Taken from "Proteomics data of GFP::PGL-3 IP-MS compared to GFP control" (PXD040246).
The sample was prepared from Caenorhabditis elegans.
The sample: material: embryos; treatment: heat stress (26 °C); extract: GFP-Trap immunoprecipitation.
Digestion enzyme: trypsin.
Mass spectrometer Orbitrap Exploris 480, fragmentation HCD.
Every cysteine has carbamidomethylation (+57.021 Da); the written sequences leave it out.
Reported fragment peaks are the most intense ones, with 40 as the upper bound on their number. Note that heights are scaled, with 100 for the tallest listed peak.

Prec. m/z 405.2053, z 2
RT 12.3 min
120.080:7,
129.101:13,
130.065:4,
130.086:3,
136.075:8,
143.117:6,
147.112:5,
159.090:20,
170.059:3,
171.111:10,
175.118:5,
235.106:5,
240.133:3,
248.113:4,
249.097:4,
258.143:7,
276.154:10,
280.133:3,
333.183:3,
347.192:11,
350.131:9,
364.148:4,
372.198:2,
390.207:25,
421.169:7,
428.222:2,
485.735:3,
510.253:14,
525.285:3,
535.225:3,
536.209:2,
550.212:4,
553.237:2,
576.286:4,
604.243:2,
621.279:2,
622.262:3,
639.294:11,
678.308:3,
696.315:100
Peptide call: IGEYAEK (0.99)
Modifications: none | Molecular formula: C36H56N8O13 | Calculated mass: 808.3967 Da | Mass error: -0.8 ppm | Intensity explained: 68% | Backbone bonds with an ion: 6 of 6 | From protein: Zygote defective protein 9 (zyg-9, G5EEM5) | Taxon: Caenorhabditis elegans | Residues the ladder does not order: none
Fragment assignments: 696.315 y6 | 510.253 y4 | 129.101 y1-H2O | 347.192 y3 | 639.294 y5 | 171.111 b2 | 276.154 y2 | 350.131 int GEY | 136.075 Imm-Y | 258.143 y2-H2O | 421.169 int GEYA | 143.117 a2 | 147.112 y1 | 235.106 int YA | 364.148 int EYA | 130.086 y1-NH3 | 678.308 y6-H2O | 622.262 y5-NH3 | 621.279 y5-H2O